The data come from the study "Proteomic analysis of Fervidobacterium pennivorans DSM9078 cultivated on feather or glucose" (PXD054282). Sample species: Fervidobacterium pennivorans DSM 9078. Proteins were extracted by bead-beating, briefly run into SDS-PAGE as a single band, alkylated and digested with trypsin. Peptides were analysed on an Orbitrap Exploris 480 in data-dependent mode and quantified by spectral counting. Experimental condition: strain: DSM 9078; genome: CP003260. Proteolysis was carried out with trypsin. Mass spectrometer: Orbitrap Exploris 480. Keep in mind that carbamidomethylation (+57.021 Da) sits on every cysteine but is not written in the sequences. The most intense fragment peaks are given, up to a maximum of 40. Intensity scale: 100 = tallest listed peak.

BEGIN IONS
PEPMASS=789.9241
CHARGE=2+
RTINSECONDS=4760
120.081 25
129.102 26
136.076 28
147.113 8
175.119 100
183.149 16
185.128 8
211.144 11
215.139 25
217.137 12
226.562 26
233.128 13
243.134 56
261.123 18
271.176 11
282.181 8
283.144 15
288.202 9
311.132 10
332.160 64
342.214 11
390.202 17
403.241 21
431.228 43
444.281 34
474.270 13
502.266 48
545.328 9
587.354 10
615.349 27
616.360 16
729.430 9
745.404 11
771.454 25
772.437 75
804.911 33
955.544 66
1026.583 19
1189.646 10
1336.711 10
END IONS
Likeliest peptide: IEFYAPIEATPSIK (confidence 0.99)
Elemental formula: C75H115N15O22
Calculated mass: 1577.8341 Da
Error: -0.3 ppm
Intensity explained: 43%
Bonds covered: 9 of 13
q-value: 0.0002
From protein: Uncharacterized protein (Ferpe_1807, H9UEB7)
Protein positions: 49-62
Taxon: Fervidobacterium pennivorans
Labelled peaks: 147.11: y(1) | 444.28: y(4) | 545.33: y(5) | 616.36: y(6) | 745.40: y(7) | 955.54: y(9) | 1026.58: y(10) | 1189.65: y(11) | 1336.71: y(12) | 243.13: b(2) | 390.20: b(3) | 129.10: y(1)-H2O | 215.14: a(2) | 282.18: internal API | 332.16: internal YAP | 120.08: immonium F | 136.08: immonium Y